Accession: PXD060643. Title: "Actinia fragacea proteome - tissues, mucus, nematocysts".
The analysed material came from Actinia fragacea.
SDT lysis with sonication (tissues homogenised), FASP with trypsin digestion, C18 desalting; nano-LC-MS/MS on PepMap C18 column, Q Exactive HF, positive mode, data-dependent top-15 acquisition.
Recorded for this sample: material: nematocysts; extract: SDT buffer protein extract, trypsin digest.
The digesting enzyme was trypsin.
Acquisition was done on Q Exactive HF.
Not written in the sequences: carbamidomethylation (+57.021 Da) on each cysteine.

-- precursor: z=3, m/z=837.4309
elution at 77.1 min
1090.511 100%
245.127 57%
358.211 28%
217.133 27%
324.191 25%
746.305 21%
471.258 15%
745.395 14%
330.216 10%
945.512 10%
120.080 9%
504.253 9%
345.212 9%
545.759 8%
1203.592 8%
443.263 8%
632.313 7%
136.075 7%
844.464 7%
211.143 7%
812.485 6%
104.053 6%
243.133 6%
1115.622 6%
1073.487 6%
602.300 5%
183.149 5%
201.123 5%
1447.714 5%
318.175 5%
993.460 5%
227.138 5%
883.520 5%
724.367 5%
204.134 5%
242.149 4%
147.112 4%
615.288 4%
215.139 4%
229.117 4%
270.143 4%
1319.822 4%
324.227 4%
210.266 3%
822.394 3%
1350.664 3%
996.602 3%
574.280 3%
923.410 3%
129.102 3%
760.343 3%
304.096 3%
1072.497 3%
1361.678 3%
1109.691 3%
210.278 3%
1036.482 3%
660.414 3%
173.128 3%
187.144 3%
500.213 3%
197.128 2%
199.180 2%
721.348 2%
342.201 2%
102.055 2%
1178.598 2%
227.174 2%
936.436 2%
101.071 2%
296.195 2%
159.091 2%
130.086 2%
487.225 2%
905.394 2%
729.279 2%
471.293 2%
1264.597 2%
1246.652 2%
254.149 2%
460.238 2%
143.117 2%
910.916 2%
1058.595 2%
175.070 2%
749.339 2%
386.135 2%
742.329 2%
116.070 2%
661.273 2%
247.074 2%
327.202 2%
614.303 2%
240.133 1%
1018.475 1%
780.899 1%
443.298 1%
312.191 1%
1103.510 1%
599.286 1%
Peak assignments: 101.071 = imm(Q), 104.053 = imm(M), 129.102 = y1-18, 130.086 = y1-17, 136.075 = imm(Y), 147.112 = y1, 159.091 = imm(W), 175.070 = b2, 204.134 = y2, 270.143 = b3-18, 304.096 = internal-DMG, 318.175 = y3, 342.201 = internal-LID, 487.225 = y4-17, 504.253 = y4, 615.288 = y5-17, 632.313 = y5, 661.273 = b7, 742.329 = b8-18, 745.395 = y6, 760.343 = b8, 844.464 = y7, 905.394 = b9-18, 923.410 = b9, 945.512 = y8, 1018.475 = b10-18, 1036.482 = b10, 1058.595 = y9, 1115.622 = y10, 1203.592 = y22-17(2+), 1246.652 = y11, 1264.597 = b12, 1361.678 = y12
Best hit: SSISNGDVYLIDMGLTVIQWNGK, 90%
Mods: none | Matched intensity: 22% | Backbone bonds with an ion: 17 of 22 | From protein: Gelsolin-like protein 1 (LOC116300251, A0A6P8IEX9) | Neutral mass: 2509.271 Da | Residues whose order the peaks leave open: I3-D7